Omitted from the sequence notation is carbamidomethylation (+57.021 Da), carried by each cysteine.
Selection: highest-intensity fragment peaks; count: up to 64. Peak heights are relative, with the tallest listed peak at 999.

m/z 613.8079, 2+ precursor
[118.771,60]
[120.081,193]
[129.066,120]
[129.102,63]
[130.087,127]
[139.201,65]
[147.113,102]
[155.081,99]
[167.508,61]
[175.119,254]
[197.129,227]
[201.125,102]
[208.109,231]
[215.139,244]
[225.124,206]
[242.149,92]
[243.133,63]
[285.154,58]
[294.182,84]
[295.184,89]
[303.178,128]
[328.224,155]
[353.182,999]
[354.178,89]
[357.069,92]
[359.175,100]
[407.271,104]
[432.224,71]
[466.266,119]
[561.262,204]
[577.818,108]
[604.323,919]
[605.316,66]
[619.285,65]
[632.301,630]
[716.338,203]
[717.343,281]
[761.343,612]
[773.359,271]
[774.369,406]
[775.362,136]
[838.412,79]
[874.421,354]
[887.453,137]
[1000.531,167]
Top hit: [Gln->pyro-Glu]-QLQLEAEEQR, probability 0.99
Calculated monoisotopic mass: 1225.5939 Da; Precursor error: +6.0 ppm; Share of listed intensity explained: 47%; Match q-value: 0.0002; Source protein: Leucine-rich repeat-containing protein 47 (LRRC47, Q8N1G4); Position in protein: 415-424; Organism: Homo sapiens; Precursor neutral mass: 1225.601 Da
Annotated peaks:
[118.771,60] "unknown"
[120.081,193] "unknown"
[129.066,120] "unknown"
[129.102,63] "unknown"
[130.087,127] "unknown"
[139.201,65] "unknown"
[147.113,102] "unknown"
[155.081,99] "unknown"
[167.508,61] "unknown"
[175.119,254] "y_1"
[197.129,227] "a_2"
[201.125,102] "unknown"
[208.109,231] "unknown"
[215.139,244] "int(LE-CO)"
[225.124,206] "b_2"
[242.149,92] "int(LQ)"
[243.133,63] "int(LE)"
[285.154,58] "unknown"
[294.182,84] "unknown"
[295.184,89] "unknown"
[303.178,128] "y_2"
[328.224,155] "unknown"
[353.182,999] "b_3"
[354.178,89] "unknown"
[357.069,92] "unknown"
[359.175,100] "unknown"
[407.271,104] "unknown"
[432.224,71] "y_3"
[466.266,119] "b_4"
[561.262,204] "y_4"
[577.818,108] "unknown"
[604.323,919] "unknown"
[605.316,66] "unknown"
[619.285,65] "unknown"
[632.301,630] "y_5"
[716.338,203] "unknown"
[717.343,281] "unknown"
[761.343,612] "y_6"
[773.359,271] "unknown"
[774.369,406] "unknown"
[775.362,136] "unknown"
[838.412,79] "unknown"
[874.421,354] "y_7"
[887.453,137] "unknown"
[1000.531,167] "unknown"

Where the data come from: The material is from Homo sapiens. Enzyme used for proteolysis: trypsin. Precursors were fragmented using HCD; instrument: LTQ Orbitrap.